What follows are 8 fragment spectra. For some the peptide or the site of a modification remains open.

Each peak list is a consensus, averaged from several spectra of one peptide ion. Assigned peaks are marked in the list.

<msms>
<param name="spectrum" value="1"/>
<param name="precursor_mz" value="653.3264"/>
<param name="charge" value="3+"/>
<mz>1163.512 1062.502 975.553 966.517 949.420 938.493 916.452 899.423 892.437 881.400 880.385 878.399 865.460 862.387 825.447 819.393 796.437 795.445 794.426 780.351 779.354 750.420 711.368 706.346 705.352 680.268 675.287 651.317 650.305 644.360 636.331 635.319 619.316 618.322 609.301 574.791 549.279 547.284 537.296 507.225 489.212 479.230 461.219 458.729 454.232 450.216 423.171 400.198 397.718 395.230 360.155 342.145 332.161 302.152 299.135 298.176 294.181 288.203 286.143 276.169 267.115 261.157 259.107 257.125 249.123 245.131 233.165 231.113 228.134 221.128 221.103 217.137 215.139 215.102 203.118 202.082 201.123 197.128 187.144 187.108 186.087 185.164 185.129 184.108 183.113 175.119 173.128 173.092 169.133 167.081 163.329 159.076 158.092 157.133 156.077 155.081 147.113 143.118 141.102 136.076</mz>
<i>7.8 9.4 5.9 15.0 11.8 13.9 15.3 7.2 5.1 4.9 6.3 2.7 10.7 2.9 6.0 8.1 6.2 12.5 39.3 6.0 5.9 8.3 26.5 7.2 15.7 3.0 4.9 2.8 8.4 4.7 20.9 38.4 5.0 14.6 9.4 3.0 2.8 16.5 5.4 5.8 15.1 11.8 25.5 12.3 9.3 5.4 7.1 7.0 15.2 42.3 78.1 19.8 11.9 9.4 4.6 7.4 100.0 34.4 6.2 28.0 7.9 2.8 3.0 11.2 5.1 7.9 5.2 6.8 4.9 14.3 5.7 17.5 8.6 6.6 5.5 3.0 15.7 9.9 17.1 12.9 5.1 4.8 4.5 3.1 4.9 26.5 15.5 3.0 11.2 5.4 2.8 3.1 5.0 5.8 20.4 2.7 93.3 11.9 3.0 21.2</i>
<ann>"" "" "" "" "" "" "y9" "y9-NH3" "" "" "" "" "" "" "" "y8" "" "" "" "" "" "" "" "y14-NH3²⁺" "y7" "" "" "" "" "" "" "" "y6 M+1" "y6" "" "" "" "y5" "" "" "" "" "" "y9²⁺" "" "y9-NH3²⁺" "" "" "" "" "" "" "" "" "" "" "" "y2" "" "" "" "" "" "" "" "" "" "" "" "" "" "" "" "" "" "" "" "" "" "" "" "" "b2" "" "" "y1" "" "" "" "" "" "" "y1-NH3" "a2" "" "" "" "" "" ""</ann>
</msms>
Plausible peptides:
* AIMAS(+56.03)DLGLNPNSAGSDIR	90%
Monoisotopic mass: 1956.9575 Da; Taxon: Escherichia coli

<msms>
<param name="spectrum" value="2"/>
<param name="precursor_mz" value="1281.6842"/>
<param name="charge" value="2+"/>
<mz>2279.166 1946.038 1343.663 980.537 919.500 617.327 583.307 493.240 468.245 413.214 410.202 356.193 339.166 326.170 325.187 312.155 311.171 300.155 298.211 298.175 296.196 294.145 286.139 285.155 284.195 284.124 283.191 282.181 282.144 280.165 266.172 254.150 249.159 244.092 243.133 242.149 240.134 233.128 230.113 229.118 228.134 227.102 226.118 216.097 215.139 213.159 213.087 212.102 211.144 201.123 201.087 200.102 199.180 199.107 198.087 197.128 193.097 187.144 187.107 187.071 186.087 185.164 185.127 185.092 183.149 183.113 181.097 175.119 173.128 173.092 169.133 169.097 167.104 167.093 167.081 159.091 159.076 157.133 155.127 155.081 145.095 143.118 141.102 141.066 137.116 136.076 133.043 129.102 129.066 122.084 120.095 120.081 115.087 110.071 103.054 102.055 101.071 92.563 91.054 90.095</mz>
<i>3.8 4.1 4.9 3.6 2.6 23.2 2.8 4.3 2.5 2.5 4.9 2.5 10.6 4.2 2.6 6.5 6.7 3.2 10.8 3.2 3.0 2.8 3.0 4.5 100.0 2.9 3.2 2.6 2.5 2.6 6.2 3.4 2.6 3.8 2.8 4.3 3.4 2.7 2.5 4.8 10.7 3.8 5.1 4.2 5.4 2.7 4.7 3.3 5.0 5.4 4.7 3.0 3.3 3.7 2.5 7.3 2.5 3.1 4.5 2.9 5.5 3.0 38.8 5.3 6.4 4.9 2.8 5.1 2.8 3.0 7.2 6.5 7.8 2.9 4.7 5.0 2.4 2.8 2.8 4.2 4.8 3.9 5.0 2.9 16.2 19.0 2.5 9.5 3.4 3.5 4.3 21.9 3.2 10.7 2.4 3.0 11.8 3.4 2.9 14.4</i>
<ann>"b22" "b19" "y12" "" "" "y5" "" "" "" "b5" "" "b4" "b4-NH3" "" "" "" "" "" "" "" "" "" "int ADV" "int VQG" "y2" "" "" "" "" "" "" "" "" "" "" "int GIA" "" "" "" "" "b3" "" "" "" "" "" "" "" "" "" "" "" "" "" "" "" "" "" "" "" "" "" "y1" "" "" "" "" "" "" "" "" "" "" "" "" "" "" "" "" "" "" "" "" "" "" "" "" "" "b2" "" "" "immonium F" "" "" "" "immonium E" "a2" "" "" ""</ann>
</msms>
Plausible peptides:
* GAVQGIAELITR(+10.01)PGLMNVDFADVR(+10.01)	90%
Monoisotopic mass: 2561.3539 Da; Taxon: Escherichia coli

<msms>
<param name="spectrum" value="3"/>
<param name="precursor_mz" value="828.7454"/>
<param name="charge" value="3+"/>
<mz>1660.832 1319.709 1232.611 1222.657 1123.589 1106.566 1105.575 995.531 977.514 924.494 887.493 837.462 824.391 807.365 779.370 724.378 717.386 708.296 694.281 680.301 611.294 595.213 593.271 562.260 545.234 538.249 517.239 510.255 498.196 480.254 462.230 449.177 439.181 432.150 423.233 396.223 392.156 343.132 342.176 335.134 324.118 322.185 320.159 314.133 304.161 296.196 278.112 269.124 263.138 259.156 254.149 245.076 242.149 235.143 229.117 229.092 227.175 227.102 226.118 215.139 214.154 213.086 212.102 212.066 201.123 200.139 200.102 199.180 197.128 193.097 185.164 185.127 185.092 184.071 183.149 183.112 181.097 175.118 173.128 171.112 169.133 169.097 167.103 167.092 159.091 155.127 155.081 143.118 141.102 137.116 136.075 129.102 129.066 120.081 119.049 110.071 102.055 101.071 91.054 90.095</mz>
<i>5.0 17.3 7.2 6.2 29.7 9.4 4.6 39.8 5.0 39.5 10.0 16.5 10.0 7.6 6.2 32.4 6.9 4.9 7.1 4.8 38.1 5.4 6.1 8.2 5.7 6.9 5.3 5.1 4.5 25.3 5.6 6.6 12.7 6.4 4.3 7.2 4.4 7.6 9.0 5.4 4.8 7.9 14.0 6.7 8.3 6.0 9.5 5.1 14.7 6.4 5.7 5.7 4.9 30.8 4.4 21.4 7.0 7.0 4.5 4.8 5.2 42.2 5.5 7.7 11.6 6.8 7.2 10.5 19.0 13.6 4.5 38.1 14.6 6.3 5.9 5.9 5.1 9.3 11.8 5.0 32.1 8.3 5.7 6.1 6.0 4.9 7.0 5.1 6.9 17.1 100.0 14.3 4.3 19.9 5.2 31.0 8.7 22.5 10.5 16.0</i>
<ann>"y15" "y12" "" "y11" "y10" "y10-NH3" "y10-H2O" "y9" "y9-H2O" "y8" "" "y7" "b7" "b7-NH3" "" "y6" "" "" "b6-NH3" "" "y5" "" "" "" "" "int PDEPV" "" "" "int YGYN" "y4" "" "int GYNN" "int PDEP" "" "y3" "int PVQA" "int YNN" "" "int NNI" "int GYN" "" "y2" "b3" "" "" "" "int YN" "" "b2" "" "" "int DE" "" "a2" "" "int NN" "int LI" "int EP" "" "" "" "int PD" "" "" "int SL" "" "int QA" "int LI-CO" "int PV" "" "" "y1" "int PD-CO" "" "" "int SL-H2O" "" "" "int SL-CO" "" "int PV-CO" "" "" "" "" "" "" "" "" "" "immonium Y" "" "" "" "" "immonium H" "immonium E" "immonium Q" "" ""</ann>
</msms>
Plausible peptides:
* VYGYNNIPDEPVQASLIMGTHR(+10.01)	99%
Monoisotopic mass: 2483.2143 Da; Taxon: Escherichia coli

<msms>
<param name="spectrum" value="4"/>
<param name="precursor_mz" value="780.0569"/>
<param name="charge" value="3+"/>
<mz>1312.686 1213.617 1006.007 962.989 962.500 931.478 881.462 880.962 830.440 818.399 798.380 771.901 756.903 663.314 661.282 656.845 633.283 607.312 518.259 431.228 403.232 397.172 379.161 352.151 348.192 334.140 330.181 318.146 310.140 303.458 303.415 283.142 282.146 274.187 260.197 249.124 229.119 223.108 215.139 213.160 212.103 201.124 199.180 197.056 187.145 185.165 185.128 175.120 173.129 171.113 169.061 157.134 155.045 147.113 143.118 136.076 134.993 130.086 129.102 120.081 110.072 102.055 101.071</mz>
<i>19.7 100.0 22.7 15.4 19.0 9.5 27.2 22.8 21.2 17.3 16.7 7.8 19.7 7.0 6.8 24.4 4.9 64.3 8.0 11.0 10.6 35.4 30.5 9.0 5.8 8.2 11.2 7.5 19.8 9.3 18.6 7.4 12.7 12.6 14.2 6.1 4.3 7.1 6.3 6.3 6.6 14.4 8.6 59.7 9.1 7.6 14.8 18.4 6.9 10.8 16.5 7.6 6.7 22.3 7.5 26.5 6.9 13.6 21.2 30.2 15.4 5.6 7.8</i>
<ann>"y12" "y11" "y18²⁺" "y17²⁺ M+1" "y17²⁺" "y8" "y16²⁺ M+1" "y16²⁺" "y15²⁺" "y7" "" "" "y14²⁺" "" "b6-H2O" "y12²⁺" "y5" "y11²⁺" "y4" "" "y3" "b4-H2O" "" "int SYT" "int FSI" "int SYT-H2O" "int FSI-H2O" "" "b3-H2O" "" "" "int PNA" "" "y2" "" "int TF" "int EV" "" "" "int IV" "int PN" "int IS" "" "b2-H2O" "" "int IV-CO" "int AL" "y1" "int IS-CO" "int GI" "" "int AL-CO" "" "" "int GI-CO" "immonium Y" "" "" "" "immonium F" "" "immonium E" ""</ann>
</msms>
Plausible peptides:
* (+42.01)-DGISYTFSIVPNALGKDDEVR	99%
Monoisotopic mass: 2337.1489 Da; Taxon: Escherichia coli

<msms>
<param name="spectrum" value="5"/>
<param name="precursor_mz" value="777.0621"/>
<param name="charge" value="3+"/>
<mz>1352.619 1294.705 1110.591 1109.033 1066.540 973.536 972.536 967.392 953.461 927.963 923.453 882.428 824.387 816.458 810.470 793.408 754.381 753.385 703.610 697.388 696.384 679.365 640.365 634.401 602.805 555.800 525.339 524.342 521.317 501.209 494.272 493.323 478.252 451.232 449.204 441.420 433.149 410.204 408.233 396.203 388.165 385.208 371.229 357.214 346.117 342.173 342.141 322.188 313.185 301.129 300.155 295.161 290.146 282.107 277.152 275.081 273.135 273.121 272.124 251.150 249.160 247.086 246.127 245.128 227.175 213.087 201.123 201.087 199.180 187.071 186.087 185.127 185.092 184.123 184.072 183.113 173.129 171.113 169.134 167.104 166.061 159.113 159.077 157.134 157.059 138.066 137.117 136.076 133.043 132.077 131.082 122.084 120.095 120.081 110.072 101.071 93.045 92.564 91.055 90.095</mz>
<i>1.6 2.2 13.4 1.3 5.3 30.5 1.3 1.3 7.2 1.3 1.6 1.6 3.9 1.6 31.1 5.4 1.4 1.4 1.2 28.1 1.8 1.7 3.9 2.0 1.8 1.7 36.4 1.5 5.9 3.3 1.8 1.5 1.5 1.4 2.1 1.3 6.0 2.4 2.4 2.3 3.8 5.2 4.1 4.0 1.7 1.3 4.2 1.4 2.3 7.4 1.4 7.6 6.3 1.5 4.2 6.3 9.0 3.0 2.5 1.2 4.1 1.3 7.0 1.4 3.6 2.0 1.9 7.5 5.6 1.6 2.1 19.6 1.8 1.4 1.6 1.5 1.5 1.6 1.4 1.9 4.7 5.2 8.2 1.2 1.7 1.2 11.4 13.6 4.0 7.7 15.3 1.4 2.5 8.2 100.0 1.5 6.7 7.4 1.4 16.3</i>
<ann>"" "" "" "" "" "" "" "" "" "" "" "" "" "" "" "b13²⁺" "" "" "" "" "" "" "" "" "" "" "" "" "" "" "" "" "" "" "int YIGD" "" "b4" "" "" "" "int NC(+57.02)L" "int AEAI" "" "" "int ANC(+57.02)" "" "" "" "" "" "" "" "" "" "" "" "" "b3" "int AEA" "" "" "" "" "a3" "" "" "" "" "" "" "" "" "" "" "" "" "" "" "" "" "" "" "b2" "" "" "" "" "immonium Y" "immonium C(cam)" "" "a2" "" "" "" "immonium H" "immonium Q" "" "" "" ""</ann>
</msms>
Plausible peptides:
* SANC(+57.02)LK(+57.02)AEAIH(+57.02)YIGDLVQR(+57.02)	30%
* SANC(+57.02)LK(+57.02)AE(+57.02)AIHYIGDLVQR(+57.02)	5%
* SANC(+57.02)LKAE(+57.02)AIH(+57.02)YIGDLVQR(+57.02)	5%
* SANC(+57.02)LK(+57.02)AEAIHYIGD(+57.02)LVQR(+57.02)	5%
* other	55%
The fragments leave the site open.

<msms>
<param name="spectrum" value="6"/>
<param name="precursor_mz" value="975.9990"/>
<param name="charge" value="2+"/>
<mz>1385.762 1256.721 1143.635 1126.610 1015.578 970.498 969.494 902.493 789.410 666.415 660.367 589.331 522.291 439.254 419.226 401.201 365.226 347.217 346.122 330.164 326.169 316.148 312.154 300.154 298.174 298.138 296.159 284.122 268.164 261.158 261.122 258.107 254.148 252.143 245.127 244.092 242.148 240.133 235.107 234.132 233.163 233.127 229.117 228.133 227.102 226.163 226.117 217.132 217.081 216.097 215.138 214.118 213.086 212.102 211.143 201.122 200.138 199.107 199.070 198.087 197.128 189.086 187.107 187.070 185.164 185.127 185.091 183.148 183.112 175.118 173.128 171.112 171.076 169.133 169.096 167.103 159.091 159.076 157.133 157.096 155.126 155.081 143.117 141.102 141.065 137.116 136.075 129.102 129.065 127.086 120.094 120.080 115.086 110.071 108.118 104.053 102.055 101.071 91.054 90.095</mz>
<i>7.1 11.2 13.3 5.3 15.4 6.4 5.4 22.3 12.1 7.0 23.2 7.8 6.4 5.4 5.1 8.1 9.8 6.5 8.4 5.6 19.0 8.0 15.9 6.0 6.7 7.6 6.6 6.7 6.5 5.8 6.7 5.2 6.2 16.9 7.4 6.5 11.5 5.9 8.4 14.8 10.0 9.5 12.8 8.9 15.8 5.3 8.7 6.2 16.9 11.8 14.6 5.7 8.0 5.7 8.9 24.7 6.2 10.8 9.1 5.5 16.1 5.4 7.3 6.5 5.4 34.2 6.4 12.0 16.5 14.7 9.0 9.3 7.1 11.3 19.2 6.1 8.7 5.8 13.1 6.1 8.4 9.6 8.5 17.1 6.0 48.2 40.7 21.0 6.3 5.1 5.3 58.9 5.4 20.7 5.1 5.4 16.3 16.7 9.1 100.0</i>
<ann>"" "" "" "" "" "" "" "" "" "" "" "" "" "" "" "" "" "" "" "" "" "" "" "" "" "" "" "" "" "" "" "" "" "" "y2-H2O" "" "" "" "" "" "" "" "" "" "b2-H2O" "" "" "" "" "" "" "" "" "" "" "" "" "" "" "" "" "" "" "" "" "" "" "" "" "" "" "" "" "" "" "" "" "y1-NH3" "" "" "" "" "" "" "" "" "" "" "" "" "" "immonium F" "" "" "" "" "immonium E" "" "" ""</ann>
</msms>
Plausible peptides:
* K(+0.98)DLSEELQ(+0.98)ILEAGLFSR(+0.98)	60%
* other	40%

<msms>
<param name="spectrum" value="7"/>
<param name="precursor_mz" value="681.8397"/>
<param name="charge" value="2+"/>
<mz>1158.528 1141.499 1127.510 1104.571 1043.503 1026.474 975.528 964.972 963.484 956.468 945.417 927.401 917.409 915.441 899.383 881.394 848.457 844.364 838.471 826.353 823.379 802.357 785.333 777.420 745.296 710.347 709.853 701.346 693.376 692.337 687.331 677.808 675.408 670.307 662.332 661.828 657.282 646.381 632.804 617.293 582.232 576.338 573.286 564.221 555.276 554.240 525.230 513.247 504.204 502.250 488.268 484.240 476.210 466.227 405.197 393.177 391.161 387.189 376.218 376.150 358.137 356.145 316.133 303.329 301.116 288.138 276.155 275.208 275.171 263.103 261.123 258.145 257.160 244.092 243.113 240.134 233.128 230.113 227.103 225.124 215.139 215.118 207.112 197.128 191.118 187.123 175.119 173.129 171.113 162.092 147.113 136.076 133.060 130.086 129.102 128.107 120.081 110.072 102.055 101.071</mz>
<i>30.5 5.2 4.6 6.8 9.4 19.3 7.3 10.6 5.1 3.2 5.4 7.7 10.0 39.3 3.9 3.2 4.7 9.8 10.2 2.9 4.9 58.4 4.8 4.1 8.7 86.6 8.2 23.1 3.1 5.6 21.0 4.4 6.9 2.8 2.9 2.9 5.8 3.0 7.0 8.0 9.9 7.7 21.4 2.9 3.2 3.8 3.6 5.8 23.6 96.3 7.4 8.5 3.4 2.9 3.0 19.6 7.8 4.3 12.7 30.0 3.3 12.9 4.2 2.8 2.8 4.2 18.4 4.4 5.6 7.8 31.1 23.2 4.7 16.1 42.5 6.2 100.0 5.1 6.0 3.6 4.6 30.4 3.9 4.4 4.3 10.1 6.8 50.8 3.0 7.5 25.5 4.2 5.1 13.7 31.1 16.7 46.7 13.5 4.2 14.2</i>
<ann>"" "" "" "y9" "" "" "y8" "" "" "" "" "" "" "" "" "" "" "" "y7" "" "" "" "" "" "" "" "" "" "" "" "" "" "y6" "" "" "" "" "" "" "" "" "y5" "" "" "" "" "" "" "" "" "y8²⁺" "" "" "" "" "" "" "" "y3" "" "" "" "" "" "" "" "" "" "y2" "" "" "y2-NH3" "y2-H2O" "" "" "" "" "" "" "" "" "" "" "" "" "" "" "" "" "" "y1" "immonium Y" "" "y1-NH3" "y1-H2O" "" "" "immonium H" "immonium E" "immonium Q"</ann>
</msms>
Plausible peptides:
* IC(+42.01)EHYVTVTQK	90%
Monoisotopic mass: 1361.6649 Da; Taxon: Escherichia coli

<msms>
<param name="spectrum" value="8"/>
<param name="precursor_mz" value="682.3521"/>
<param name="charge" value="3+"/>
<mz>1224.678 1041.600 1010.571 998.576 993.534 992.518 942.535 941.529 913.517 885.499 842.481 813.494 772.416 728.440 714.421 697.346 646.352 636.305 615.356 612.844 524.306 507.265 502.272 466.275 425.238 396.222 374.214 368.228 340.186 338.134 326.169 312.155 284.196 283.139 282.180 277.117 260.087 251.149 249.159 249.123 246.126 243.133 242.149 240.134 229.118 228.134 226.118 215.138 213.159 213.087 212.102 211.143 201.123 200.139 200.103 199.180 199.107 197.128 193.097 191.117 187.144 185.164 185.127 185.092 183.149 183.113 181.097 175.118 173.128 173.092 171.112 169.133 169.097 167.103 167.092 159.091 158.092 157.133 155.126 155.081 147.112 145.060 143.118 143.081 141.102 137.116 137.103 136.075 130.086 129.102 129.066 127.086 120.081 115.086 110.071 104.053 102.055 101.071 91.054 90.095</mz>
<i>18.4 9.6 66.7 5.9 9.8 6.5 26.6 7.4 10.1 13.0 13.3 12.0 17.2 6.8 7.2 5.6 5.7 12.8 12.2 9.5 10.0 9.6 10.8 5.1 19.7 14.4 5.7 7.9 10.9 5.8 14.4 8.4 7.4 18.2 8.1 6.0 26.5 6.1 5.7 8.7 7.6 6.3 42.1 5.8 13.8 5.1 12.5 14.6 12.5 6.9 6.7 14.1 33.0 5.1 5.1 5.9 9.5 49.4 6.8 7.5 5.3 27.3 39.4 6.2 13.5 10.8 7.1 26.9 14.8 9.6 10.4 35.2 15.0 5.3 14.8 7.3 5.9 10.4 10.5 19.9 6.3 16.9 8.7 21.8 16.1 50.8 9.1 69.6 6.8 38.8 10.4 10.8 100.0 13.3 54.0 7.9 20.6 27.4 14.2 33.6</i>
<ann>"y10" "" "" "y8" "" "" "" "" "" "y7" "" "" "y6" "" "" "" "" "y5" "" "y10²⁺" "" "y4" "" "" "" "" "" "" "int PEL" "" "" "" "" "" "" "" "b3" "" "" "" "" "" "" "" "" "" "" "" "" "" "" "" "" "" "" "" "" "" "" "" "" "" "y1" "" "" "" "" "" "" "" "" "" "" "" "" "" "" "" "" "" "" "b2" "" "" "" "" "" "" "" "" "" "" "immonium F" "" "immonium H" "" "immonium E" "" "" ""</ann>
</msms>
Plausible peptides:
* SGDLTAFEPELLK(+8.01)EHNAR(+10.01)	99%
Monoisotopic mass: 2044.0344 Da; Taxon: Escherichia coli

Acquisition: Sampled organism(s): Escherichia coli. The peptide ions were fragmented by HCD.